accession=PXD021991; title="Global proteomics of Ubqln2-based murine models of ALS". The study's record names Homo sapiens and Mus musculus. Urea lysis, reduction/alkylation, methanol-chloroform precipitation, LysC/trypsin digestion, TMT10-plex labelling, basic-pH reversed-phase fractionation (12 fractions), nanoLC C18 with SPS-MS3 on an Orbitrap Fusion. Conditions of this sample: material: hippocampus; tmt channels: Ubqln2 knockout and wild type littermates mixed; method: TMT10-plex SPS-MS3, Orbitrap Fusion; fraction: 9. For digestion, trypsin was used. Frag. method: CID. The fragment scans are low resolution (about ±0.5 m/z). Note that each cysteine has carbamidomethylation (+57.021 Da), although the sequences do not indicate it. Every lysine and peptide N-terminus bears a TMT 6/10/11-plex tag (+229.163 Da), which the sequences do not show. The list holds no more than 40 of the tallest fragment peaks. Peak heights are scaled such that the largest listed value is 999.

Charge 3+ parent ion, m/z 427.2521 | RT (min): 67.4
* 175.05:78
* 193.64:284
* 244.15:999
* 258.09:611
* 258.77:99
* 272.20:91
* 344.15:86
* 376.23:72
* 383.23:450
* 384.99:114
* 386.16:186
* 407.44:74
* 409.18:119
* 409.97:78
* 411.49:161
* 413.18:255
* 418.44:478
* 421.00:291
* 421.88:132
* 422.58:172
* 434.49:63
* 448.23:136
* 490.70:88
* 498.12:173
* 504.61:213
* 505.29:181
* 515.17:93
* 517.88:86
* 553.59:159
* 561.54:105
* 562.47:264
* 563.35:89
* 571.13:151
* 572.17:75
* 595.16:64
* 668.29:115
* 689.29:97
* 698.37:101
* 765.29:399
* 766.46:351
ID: REPPWLPR (0.90)
Modifications: only the fixed ones | Formula: C57[13C]4H95N16[15N]O13 | Calculated mass: 1278.7400 Da | Protein: Voltage-dependent R-type calcium channel subunit alpha-1E (Cacna1e, Q61290) | Species: Mus musculus
Peaks accounted for:
- b2²⁺, 258.09
- y6²⁺, 383.23
- y6, 765.29
- b1²⁺, 193.64
- b6²⁺, 504.61
- b1, 386.16
- b2-NH3, 498.12
- y4, 571.13
- b5²⁺, 448.23
- y5, 668.29
- y3, 384.99
- b2, 515.17
- y1, 175.05
- y4 13C, 572.17
- b3-NH3, 595.16